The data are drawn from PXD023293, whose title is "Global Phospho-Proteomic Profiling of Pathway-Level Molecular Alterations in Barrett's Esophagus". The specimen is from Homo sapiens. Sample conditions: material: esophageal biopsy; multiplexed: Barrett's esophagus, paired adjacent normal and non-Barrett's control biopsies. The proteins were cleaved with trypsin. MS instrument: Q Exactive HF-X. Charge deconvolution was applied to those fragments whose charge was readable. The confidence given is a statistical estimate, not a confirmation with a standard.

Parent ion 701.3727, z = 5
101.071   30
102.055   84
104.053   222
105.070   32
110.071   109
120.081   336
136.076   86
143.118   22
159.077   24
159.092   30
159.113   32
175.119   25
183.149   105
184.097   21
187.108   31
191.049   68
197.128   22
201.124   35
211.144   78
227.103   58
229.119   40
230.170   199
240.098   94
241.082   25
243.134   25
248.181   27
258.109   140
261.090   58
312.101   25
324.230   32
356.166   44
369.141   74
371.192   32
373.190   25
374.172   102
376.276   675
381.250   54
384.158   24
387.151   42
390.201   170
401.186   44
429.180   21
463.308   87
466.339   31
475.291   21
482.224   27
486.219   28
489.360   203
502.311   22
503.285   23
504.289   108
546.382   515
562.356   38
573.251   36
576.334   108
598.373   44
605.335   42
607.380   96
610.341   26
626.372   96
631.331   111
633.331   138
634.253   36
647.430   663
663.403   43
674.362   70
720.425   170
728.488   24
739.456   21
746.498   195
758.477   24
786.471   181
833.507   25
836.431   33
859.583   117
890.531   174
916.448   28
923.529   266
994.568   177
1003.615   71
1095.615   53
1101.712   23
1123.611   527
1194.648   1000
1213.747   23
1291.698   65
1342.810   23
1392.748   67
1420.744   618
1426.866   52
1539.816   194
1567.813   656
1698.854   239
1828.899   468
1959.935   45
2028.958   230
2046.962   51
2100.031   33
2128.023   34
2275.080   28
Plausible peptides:
  [TMT6plex]-QFAPIHAEAPEFMEMSVEQEILVTGIK[TMT6plex]	high
Molecular formula: C153[13C]8H254N34[15N]2O46S2
Monoisotopic mass: 3501.8293 Da
Share of listed intensity explained: 74%
Bond coverage: 17 of 26
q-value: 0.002
Species: Homo sapiens
Order not fixed by the main ion series: Q1-A3, P4-I5, E14-Q19, E20-I21
Peak labels: immonium Q = 101.071, immonium E = 102.055, immonium M = 104.053, immonium H = 110.071, immonium F = 120.081, internal-TG = 159.077, internal-SV-CO = 159.113, internal-PI-CO = 183.149, internal-SV = 187.108, internal-VT = 201.124, internal-PI = 211.144, internal-PE = 227.103, internal-VE = 229.119, intact tag = 230.170, internal-EQ-H2O = 240.098, internal-EI = 243.134, internal-EQ = 258.109, internal-ME = 261.090, internal-EQE-H2O = 369.141, internal-QEI = 371.192, internal-PEF = 374.172, y1 = 376.276, internal-EQE = 387.151, internal-VEQE = 486.219, y2 = 489.360, y3 = 546.382, b3 = 576.334, internal-PEFME = 634.253, y4 = 647.430, y5-H2O = 728.488, y5 = 746.498, a5 = 758.477, b5 = 786.471, y6 = 859.583, b6 = 923.529, b7 = 994.568, a8 = 1095.615, y8 = 1101.712, b8 = 1123.611, b9 = 1194.648, b10 = 1291.698, a11 = 1392.748, b11 = 1420.744, a12 = 1539.816, b12 = 1567.813, b13 = 1698.854, b16-NH3 = 2028.958, b17-NH3 = 2128.023